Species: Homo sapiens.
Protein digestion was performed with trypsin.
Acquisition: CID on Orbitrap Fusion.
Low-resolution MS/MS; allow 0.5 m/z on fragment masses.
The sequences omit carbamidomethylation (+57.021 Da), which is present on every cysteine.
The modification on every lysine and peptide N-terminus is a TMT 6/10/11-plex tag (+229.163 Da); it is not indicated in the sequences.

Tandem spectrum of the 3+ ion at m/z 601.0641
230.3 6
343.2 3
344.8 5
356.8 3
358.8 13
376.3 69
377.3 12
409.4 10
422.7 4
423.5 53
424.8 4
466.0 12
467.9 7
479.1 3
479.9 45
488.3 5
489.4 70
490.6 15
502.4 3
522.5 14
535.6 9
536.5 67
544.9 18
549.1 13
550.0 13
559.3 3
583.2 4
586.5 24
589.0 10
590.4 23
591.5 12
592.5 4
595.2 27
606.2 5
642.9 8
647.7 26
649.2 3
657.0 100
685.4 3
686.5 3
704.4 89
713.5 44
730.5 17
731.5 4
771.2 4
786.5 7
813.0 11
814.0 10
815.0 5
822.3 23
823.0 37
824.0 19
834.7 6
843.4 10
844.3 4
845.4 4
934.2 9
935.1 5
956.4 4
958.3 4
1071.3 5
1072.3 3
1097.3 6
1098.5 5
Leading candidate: KEEILQILK (99%)
Chemical formula: C75[13C]12H152N15[15N]3O21
Precursor error: +0.6 ppm
Neutral mass: 1800.170 Da
Residues whose order the peaks leave open: K1-E2, Q6-I7
Assignments: y1 = 376.3 | y2 = 489.4 | y4 = 730.5 | y5 = 843.4 | y6²⁺ = 479.1 | b2²⁺ = 358.8 | b3 = 845.4 | b3²⁺ = 423.5 | b4²⁺ = 479.9 | b5²⁺ = 536.5 | b7²⁺ = 657.0 | b8²⁺ = 713.5 | b8-H2O²⁺ = 704.4 | prec-H2O³⁺ = 595.2 | y1 isotope = 377.3 | y2 isotope = 490.6 | y4 isotope = 731.5 | y5 isotope = 844.3